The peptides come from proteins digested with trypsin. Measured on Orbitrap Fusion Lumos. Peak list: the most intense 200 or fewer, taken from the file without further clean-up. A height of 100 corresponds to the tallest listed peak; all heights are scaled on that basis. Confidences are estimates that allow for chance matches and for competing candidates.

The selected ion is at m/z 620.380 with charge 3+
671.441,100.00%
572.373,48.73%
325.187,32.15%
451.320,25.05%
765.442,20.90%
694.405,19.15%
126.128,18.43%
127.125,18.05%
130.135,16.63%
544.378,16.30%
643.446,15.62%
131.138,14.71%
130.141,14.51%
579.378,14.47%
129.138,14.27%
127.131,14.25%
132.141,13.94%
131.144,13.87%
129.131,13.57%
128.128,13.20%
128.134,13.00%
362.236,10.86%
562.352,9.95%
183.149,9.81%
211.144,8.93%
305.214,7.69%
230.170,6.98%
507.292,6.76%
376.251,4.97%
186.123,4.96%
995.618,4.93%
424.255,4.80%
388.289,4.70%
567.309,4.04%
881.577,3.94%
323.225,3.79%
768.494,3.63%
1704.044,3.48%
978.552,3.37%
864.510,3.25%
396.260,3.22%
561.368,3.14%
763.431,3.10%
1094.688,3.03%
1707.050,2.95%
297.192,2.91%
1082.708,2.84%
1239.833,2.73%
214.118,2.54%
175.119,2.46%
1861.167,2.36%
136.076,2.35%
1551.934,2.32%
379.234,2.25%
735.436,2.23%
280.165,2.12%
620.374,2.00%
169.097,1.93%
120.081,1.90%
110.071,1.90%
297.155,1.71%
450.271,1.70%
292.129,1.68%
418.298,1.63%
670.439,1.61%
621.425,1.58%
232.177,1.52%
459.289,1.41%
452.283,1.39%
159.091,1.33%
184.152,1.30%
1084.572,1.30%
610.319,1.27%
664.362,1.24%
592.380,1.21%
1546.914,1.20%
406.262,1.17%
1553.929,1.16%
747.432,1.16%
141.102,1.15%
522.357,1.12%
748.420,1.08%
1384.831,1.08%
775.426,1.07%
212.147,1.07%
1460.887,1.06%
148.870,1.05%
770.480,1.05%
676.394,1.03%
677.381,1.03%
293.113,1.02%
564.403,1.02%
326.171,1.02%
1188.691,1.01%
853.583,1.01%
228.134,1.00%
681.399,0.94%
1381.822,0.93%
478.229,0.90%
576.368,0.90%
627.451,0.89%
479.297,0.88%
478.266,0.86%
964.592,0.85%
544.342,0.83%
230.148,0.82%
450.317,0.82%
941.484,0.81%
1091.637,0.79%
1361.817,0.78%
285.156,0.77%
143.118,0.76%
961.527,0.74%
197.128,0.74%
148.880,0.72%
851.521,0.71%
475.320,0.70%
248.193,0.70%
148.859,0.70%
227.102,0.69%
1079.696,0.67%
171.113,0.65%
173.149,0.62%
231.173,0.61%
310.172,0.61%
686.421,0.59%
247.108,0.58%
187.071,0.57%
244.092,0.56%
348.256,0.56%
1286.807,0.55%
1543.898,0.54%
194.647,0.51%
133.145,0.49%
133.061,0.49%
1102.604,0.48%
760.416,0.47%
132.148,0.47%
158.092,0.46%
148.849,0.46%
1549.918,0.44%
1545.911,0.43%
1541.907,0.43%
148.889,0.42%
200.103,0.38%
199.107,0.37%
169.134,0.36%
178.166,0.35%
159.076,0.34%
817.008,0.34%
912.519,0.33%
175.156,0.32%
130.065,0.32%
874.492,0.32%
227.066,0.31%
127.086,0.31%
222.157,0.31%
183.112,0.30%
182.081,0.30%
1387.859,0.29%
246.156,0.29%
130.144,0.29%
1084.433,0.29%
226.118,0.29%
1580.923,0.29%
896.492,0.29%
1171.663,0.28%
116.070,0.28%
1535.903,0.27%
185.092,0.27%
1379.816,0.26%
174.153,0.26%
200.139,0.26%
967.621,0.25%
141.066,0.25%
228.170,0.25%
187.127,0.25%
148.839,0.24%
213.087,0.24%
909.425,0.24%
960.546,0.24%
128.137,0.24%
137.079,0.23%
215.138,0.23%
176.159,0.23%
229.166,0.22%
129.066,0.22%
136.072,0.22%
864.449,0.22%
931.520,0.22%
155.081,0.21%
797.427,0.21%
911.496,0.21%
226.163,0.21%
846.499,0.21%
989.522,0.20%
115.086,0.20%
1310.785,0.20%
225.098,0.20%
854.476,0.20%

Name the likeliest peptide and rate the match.
(+304.21)-GPIVPLNVADQK(+304.21) - 99%

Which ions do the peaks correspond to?
ion	m/z
y1	451.320
y1^2	226.163
y2	579.378
y3	694.405
y4	765.442
y5	864.510
y6	978.552
y7	1091.637
y8	1188.691
b1	362.236
b2	459.289
b3	572.373
b4	671.441
b5	768.494
b6	881.577
b7	995.618
b8	1094.688
y2-H2O	561.368
y2-NH3	562.352
y3-H2O	676.394
y3-NH3	677.381
y4-H2O	747.432
y4-NH3	748.420
y5-H2O	846.499
y6-H2O	960.546
y6-NH3	961.527
y8-NH3	1171.663
a3	544.378
a4	643.446
a6	853.583
a7	967.621
int(VA-CO)	143.118
int(AD-CO)	159.076
int(VP-CO)	169.134
int(VA)	171.113
int(PI-CO)	183.149
int(NV-CO)	186.123
int(AD)	187.071
int(VP)	197.128
int(LN-CO)	200.139
int(PI)	211.144
int(NV)	214.118
int(LN)	228.134
int(DQ)	244.092
int(NVA)	285.156
int(PLN)	325.187
int(VPLN)	424.255
int(PLNVAD)	610.319
whole tag	305.214
tag reporter	126.128
tag reporter	127.125
tag reporter	127.131
tag reporter	128.128
tag reporter	128.134
tag reporter	128.137
tag reporter	129.131
tag reporter	129.138
tag reporter	130.135
tag reporter	130.141
tag reporter	130.144
tag reporter	131.138
tag reporter	131.144
tag reporter	132.141
tag reporter	132.148
tag reporter	133.145
int(PI-CO) iso1	184.152
int(NV-CO) iso1	187.127
int(PI) iso1	212.147

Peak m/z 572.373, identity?
Peak at m/z 572.373, assigned b3: the first 3 residues (GPI), charge 1+.

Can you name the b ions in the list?
b1, b2, b3, b4, b5, b6, b7 and b8.

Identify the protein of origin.
Solute carrier family 12 member 2 (Slc12a2, P55012), residues 989 to 1000.

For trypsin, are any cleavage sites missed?
There are none.